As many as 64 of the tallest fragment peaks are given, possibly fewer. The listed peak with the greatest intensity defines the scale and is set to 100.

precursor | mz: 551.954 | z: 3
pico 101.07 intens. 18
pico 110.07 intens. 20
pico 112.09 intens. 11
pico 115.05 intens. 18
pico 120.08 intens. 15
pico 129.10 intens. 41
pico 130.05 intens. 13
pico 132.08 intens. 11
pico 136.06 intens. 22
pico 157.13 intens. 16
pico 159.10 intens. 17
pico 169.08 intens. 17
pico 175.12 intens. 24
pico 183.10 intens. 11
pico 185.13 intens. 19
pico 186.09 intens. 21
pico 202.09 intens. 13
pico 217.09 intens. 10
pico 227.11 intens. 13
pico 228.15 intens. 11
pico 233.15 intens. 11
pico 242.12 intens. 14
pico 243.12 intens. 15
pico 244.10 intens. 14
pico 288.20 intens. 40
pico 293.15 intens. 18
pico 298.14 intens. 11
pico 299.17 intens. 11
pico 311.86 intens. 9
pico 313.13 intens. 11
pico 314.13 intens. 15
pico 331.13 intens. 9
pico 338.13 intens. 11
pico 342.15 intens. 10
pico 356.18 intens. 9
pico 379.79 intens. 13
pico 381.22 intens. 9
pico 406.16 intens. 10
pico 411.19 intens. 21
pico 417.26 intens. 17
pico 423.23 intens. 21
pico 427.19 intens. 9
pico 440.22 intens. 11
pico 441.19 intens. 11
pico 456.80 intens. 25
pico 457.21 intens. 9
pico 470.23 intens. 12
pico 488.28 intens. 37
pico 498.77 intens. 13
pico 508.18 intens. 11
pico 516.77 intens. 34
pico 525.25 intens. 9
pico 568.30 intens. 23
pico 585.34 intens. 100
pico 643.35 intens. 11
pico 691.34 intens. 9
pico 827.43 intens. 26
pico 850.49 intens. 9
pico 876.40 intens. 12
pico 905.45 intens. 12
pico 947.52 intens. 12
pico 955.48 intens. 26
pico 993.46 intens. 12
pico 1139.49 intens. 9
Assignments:
585.34: y5
288.20: y2
488.28: y4
827.43: b9
955.48: y10
568.30: y5-NH3
157.13: a2
299.17: b3
112.09: Imm-R-NH3
298.14: int PAE
331.13: int NSE
Proposed peptide: LANSEAIGAGGQPAELR
Confidence: highly likely
Elemental formula: C69H116N22O25
Matched intensity: 29%
Bonds covered: 6 of 16
Taxon: Corynebacterium glutamicum
Order not fixed by the main ion series: L1-N3, S4-I7, G8-A9, G10-Q12, A14-E15, L16-R17

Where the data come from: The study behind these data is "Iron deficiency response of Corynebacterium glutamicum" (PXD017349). The sample derives from Corynebacterium glutamicum ATCC 13032. Cells disrupted by bead beating; soluble proteins digested in solution with trypsin; ultrafiltered through a 10 kDa filter; nanoLC-MS/MS shotgun (DDA) and SWATH-MS on a TripleTOF 6600. Experimental condition: strain: ATCC 13032; genotype: wild type; material: cells; medium: glucose minimal medium; time: late exponential phase; treatment: regular iron; dose: 36 µM iron. Cleavage enzyme: trypsin. MS instrument: TripleTOF 6600.